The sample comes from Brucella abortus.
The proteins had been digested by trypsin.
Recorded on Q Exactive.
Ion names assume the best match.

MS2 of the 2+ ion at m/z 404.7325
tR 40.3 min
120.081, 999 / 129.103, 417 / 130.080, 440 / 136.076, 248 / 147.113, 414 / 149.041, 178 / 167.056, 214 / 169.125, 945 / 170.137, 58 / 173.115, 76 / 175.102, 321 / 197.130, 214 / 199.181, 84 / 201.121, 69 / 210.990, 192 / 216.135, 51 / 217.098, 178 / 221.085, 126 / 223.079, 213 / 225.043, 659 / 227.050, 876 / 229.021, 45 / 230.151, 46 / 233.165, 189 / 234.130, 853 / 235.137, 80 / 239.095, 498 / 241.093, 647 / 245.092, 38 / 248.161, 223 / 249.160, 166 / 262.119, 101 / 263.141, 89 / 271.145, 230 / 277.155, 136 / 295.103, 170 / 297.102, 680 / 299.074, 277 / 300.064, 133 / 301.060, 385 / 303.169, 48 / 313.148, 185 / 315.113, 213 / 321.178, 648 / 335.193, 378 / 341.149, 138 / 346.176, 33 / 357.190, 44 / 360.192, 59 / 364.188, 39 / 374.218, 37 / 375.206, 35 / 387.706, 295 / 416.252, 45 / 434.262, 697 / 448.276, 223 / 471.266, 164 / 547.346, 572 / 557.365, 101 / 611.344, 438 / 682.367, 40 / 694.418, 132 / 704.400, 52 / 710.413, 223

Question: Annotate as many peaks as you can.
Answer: Imm-F at 120.08 | y1-H2O+ at 129.10 | y1+ at 147.11 | y2-H2O+ at 216.14 | b2-NH3+ at 245.09 | b2+ at 262.12 | y3-H2O+ at 303.17 | y3+ at 321.18 | b3-H2O+ at 357.19 | b3+ at 375.21 | y4-H2O+ at 416.25 | y4+ at 434.26 | b4-NH3+ at 471.27 | y5+ at 547.35 | y6+ at 694.42

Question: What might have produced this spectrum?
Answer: NFLLSSK, probability 0.99

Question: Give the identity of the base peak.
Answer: What appears at m/z 120.081 is Imm-F, namely the immonium ion of phenylalanine.

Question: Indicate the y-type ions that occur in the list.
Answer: y1, y3, y4, y5 and y6.